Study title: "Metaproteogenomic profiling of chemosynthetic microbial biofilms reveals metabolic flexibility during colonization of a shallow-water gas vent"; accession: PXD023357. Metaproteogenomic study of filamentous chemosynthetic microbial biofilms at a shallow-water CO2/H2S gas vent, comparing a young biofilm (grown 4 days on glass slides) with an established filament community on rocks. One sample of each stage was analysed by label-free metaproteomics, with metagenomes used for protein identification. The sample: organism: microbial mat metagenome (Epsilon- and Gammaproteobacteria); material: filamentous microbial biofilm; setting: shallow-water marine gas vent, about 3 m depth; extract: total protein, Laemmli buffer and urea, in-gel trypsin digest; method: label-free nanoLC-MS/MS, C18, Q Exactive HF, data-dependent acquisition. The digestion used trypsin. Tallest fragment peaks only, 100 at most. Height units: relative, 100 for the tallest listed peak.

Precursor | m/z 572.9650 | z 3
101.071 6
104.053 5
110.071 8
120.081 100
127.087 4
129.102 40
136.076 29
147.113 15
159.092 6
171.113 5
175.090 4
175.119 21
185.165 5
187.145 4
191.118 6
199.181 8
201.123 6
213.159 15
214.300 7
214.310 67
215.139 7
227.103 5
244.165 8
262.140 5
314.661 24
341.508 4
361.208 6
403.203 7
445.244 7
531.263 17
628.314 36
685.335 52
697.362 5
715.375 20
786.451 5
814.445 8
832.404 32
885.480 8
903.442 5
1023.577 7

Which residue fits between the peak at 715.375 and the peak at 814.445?
Here the gap is 99.070, a match for valine (V) with its residue mass of 99.068.

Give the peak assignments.
101.071 is imm(Q), 120.081 is imm(F), 171.113 is internal VA, 175.119 is y1, 314.661 is y5^2, 403.203 is y3, 445.244 is b4, 531.263 is y4, 628.314 is y5, 685.335 is y6, 697.362 is b8-H2O, 715.375 is b8, 786.451 is a9, 814.445 is b9, 832.404 is y7, 885.480 is b10, 903.442 is y8

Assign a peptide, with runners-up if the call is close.
SPIFVGGGVAFGPQNNR
Posterior probability: 0.99

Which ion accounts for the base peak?
The peak at m/z 120.081 is the ion imm(F), which here means the immonium ion of phenylalanine.

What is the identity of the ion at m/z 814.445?
m/z 814.445 is assigned as b9, that is, the first 9 residues (SPIFVGGGV), charge 1+.

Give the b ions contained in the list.
b4, b8, b9 and b10.